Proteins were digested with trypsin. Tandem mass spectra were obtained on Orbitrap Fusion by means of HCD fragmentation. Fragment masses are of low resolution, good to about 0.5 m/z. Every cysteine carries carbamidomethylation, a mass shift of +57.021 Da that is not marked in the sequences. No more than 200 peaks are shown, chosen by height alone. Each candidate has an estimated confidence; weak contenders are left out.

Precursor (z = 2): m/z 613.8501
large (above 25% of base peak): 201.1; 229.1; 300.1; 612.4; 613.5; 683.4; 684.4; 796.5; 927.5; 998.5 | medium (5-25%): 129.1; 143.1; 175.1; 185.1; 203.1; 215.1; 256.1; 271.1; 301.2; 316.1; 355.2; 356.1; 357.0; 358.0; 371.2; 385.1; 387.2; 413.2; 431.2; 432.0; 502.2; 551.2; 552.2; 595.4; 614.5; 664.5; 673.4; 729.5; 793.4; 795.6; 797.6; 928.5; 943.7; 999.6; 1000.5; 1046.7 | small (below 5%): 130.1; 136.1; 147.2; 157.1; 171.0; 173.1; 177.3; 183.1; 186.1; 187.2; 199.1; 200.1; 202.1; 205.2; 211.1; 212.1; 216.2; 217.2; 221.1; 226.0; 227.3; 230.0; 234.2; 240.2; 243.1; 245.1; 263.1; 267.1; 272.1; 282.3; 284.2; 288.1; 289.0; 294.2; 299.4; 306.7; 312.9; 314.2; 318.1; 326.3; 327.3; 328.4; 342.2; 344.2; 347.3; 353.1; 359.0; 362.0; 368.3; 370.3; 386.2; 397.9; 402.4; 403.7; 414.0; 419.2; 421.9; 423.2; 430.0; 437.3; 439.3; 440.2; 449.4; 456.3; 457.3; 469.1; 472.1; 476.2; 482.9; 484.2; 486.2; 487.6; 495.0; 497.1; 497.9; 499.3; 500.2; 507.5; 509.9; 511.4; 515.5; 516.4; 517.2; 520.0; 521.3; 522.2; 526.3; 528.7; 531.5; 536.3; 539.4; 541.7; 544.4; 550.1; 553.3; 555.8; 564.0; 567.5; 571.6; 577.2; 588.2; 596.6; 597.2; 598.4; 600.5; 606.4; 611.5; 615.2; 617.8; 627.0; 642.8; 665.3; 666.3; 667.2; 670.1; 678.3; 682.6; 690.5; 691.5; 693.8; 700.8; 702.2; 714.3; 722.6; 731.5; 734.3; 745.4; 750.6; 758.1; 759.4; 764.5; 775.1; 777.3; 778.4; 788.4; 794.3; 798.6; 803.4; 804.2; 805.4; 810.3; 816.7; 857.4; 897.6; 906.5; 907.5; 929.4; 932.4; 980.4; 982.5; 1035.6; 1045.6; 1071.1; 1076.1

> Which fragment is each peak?
175.1 is y1 +R | 683.4 is y6 | 796.5 is y7 +L | 927.5 is y8 +M | 998.5 is y9 +A | 229.1 is b2 +DI | 300.1 is b3 +A | 431.2 is b4 +M | 211.1 is b2-H2O | 413.2 is b4-H2O | 526.3 is b5-H2O | 1035.6 is b10-NH3 | 201.1 is a2 | 432.0 is b4 M+1 | 684.4 is y6 M+1 | 797.6 is y7 M+1 | 928.5 is y8 M+1 | 999.6 is y9 M+1

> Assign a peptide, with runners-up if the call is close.
* DIAMLAPLINR	0.99

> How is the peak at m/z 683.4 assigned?
Ion y6 is the peak at m/z 683.4: the last 6 residues (APLINR), charge 1+.